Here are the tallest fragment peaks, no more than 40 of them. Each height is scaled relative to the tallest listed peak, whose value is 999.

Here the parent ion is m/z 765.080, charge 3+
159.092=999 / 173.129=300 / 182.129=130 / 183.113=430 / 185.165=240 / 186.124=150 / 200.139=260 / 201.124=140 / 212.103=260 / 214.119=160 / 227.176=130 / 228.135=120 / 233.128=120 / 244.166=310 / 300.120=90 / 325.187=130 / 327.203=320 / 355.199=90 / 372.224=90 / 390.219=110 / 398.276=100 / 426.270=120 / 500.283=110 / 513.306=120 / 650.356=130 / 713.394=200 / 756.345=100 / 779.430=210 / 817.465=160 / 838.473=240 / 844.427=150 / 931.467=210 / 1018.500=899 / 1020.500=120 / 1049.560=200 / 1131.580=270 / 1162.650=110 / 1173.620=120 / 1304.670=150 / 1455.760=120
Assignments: 173.13: internal IS-CO, 183.11: internal IS-H2O, 185.17: a2+, 186.12: internal VN-CO, 200.14: internal NL-CO, 201.12: internal IS, 212.10: internal PN, 214.12: internal VN, 227.18: internal LI, 228.14: internal NL, 244.17: y2+, 300.12: internal SPD, 325.19: internal LPN, 327.20: b3+, 355.20: y3-NH3+, 372.22: y3+, 398.28: a4+, 426.27: b4+, 500.28: y4+, 513.31: b5+, 713.39: y6+, 838.47: b8+, 844.43: y7+, 931.47: y8+, 1018.50: y9+, 1049.56: b10+, 1131.58: y10+, 1162.65: b11+, 1455.76: y13+
Best hit: LVNVSPDLPNLISSMNVQQPK
How sure: secure, 99%
Molecular formula: C100H169N27O32S
Share of listed intensity explained: 72%
Bond coverage: 13 of 20
Protein: A-kinase anchor protein SPHKAP (Sphkap, Q6NSW3)
Location: 102-122
Protein's organism: Mus musculus
Neutral mass: 2292.218 Da
Stretches of unproven order: L1-N3, P6-L8, P9-N10, N16-V17, P20-K21

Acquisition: The biological source of the sample is Mus musculus. The proteins underwent trypsin digestion. Data were collected on Q Exactive.